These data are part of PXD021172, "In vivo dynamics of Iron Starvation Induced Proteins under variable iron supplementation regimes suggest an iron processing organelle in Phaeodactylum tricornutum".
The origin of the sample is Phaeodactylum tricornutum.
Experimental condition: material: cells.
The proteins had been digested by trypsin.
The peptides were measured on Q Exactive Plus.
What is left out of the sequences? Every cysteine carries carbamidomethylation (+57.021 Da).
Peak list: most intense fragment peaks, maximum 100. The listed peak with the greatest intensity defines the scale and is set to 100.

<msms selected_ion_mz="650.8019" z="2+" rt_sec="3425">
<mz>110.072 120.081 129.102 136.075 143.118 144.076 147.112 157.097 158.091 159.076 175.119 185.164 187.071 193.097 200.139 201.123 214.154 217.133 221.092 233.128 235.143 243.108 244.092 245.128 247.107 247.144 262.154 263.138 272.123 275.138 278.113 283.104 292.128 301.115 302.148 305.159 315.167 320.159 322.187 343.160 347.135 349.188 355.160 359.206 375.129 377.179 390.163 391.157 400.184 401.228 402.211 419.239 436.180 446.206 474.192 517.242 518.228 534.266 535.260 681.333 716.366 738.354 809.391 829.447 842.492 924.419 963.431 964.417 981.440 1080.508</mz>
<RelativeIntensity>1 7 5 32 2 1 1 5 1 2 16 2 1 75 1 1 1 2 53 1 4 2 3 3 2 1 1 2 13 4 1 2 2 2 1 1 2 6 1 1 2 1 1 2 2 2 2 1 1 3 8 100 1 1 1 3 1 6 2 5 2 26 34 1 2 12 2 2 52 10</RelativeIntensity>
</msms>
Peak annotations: 175.12 (y1), 322.19 (y2), 419.24 (y3), 534.27 (y4), 681.33 (y5), 738.35 (y6), 809.39 (y7), 924.42 (y8), 981.44 (y9), 1080.51 (y10), 221.09 (b2), 320.16 (b3), 377.18 (b4), 158.09 (y1-17), 305.16 (y2-17), 401.23 (y3-18), 402.21 (y3-17), 517.24 (y4-17), 963.43 (y9-18), 964.42 (y9-17), 302.15 (b3-18), 474.19 (b5-18), 193.10 (a2), 349.19 (a4), 129.10 (int VG-28), 157.10 (int VG), 159.08 (int DA-28), 187.07 (int DA), 217.13 (int PF-28), 235.14 (int YV-28), 244.09 (int GDA), 245.13 (int PF), 263.14 (int YV), 272.12 (int VGD), 301.12 (int GDAG), 343.16 (int VGDA), 391.16 (int DAGF), 120.08 (immonium F), 136.08 (immonium Y)
Best candidate: GYVGDAGFDPFR - 0.99
Mods: none
Chemical formula: C60H81N15O18
Mass error: +0.7 ppm
Matched intensity: 91%
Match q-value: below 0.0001
Precursor neutral mass: 1299.589 Da
Stretches of unproven order: G1-Y2